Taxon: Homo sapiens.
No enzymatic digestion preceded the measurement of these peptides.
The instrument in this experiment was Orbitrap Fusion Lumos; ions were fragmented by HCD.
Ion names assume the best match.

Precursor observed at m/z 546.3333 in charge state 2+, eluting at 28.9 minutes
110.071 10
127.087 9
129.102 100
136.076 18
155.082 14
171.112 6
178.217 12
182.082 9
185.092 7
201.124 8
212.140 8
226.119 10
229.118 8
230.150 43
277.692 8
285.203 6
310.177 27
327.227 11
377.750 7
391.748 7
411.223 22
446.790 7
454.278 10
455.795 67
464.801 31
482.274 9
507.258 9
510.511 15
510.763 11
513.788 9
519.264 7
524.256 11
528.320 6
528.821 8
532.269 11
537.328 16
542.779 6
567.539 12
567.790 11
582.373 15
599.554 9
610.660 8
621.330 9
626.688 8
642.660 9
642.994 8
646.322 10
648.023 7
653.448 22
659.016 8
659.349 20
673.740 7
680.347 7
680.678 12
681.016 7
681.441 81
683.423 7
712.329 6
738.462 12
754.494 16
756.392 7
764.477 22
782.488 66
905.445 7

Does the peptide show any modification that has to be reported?
The answer is no.

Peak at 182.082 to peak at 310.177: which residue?
The residue mass of lysine (K) is 128.095, which matches the gap of 128.095.

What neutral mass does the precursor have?
By the relation M = (m/z − 1.00728) × 2, M is 1090.652 Da.

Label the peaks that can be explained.
136.076 [Y immonium], 182.082 [y_1], 285.203 [b_2], 310.177 [y_2], 391.748 [b_7(2+)], 411.223 [y_3], 446.790 [b_8-H2O(2+)], 455.795 [b_8(2+)], 537.328 [precursor-H2O(2+)], 582.373 [b_5], 653.448 [a_6], 681.441 [b_6], 754.494 [a_7], 764.477 [b_7-H2O], 782.488 [b_7]

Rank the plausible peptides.
RKPSIVTKY
Probability correct: 0.98
Could also be: none

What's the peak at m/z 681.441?
m/z: 681.441 | Ion: b_6 | Description: the first 6 residues (RKPSIV), charge 1+

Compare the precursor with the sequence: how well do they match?
The m/z should be 546.3322 in theory, so the error is +2.0 ppm.